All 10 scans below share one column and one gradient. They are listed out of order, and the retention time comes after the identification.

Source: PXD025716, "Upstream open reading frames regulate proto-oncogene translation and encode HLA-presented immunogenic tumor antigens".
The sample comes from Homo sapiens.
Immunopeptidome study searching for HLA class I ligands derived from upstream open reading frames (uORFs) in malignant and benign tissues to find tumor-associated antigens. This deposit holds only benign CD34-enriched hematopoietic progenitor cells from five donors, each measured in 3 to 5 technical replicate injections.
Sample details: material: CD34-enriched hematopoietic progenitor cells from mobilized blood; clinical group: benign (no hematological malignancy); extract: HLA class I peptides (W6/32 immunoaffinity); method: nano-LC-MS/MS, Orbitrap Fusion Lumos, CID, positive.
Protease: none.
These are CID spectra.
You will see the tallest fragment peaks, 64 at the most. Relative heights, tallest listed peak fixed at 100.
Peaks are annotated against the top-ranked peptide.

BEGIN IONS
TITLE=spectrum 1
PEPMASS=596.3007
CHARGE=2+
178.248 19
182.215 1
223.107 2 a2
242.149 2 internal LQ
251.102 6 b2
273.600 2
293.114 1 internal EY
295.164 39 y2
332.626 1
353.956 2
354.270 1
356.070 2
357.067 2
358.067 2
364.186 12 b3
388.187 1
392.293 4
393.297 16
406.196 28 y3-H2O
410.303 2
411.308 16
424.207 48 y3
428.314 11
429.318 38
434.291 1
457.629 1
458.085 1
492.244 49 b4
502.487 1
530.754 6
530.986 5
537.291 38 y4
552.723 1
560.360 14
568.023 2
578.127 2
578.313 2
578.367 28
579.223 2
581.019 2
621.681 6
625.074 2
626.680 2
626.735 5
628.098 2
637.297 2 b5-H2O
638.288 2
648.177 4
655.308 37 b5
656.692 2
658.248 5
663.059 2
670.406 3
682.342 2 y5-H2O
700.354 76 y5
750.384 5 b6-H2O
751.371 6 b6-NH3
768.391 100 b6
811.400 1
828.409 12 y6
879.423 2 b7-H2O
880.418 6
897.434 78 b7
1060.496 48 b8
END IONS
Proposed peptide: SYLQYLEYL
Confidence: 99%
Eluted at 105.7 min

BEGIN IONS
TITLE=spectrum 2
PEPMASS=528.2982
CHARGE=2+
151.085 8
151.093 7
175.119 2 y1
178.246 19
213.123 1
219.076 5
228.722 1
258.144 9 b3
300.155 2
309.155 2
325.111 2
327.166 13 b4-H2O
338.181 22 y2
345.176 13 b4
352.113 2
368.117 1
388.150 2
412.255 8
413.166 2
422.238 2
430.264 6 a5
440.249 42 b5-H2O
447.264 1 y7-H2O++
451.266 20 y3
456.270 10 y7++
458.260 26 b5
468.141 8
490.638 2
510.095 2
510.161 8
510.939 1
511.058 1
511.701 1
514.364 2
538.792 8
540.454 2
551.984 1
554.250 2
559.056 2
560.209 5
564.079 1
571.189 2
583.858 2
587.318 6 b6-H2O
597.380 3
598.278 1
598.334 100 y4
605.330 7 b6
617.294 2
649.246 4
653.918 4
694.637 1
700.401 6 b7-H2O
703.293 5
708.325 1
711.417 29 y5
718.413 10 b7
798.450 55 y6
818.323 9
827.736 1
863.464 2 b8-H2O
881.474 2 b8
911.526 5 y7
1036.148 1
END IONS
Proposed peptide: SGLSIFIYR
Confidence: 99%
Eluted at 72.3 min

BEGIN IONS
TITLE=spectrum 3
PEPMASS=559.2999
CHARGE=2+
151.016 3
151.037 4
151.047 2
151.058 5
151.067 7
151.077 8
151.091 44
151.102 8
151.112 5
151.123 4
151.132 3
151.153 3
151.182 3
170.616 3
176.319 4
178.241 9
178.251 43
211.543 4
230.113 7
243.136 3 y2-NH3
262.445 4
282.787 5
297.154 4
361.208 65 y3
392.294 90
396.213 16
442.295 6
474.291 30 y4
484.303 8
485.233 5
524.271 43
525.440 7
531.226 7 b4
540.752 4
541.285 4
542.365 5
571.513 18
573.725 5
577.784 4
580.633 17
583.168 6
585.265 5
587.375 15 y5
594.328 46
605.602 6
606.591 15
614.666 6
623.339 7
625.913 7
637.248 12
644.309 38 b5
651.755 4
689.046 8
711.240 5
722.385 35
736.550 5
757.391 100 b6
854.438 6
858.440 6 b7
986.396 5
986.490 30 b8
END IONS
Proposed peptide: FYGYIITQI
Confidence: 99%
Likely interfering peptide: FYALVQYTL (2+), giving y3 396.213, y4 524.271, b5 594.328, y5 623.339, b6 722.385
Eluted at 93.1 min

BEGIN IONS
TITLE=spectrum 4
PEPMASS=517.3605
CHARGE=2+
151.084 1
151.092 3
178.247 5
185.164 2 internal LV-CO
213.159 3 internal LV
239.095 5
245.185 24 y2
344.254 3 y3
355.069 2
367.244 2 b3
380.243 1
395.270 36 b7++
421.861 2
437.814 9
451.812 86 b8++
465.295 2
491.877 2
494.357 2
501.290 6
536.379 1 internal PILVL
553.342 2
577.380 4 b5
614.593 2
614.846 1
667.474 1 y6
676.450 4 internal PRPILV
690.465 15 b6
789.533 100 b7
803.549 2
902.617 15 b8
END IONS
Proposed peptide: IPRPILVLL
Confidence: 99%
Eluted at 86.5 min

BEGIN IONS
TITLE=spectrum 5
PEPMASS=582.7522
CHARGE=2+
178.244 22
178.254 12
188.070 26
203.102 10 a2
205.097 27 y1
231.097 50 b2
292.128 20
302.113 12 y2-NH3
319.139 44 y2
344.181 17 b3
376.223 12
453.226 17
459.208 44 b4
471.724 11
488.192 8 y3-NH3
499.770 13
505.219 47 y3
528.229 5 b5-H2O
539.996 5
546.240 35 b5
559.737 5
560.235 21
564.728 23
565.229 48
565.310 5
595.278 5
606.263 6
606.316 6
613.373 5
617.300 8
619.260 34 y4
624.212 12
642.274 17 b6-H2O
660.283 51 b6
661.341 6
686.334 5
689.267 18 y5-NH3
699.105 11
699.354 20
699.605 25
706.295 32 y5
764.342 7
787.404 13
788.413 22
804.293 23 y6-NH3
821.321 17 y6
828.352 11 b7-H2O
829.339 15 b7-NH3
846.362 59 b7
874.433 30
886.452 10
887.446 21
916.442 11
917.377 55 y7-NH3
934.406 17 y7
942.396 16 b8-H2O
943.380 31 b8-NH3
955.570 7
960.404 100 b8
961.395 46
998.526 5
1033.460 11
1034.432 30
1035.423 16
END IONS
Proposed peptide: TELDSNWNW
Confidence: 99%
Eluted at 80.1 min

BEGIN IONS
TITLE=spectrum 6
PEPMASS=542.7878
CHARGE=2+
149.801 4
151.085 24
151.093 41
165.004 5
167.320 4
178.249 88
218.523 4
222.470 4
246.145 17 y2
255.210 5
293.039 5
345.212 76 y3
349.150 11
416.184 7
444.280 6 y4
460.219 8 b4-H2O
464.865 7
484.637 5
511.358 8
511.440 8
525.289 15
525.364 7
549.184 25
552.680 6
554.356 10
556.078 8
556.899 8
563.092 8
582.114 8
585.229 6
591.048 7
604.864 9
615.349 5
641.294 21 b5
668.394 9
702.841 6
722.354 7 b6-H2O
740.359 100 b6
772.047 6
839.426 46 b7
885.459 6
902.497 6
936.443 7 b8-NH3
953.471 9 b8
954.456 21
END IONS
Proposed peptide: NYTVYVVNI
Confidence: 99%
Eluted at 81.5 min

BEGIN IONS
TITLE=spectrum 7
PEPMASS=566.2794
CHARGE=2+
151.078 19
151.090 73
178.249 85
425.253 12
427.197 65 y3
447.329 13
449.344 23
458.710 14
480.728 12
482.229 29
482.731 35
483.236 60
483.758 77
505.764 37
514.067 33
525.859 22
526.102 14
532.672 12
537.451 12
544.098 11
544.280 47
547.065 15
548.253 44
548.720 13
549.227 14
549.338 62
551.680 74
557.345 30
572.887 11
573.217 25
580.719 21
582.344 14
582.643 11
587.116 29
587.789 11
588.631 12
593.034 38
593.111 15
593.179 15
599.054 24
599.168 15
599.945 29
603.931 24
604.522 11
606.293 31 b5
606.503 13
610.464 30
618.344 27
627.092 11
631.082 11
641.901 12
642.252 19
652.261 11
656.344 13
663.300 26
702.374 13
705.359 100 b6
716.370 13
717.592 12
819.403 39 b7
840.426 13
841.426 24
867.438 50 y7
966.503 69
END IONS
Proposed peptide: TYPPFVNFF
Confidence: 99%
Eluted at 106.8 min

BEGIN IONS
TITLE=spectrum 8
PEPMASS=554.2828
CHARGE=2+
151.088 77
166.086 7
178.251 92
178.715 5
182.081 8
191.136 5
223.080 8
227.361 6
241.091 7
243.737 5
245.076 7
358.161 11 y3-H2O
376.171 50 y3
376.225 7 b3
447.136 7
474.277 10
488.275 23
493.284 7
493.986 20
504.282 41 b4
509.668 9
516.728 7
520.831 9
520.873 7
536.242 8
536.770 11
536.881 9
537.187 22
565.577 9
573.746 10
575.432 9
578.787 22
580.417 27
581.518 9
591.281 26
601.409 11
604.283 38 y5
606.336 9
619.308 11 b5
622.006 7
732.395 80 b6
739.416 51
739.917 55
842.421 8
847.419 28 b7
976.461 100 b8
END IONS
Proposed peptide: VYIQDLDEI
Confidence: 95%
Eluted at 79.1 min

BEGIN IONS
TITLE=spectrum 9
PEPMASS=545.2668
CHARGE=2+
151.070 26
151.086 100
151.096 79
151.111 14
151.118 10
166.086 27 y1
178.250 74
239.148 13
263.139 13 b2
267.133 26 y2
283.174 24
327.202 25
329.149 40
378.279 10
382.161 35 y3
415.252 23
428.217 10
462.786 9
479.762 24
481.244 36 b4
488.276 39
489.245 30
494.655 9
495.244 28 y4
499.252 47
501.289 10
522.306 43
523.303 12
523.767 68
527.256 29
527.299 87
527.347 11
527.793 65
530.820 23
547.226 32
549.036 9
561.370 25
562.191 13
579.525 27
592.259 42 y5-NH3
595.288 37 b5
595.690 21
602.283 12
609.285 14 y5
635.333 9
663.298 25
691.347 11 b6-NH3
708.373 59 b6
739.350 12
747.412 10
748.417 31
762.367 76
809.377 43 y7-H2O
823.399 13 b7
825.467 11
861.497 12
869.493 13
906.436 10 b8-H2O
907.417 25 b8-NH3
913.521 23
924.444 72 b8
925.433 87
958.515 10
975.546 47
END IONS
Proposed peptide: VYAFNLDTF
Confidence: 99%
Eluted at 92.8 min

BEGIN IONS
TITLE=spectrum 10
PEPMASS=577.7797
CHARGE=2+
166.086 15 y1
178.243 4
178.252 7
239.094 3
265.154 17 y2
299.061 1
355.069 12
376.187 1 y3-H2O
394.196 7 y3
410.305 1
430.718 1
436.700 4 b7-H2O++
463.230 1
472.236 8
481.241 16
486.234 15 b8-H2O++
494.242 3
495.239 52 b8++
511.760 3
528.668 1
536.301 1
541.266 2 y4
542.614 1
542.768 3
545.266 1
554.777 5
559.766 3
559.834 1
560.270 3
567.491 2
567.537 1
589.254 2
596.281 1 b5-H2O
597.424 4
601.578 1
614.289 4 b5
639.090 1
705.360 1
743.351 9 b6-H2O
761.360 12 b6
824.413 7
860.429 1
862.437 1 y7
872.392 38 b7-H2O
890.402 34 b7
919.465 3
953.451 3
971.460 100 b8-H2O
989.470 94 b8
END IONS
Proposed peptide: EYAHLFEVF
Confidence: 98%
Eluted at 83.2 min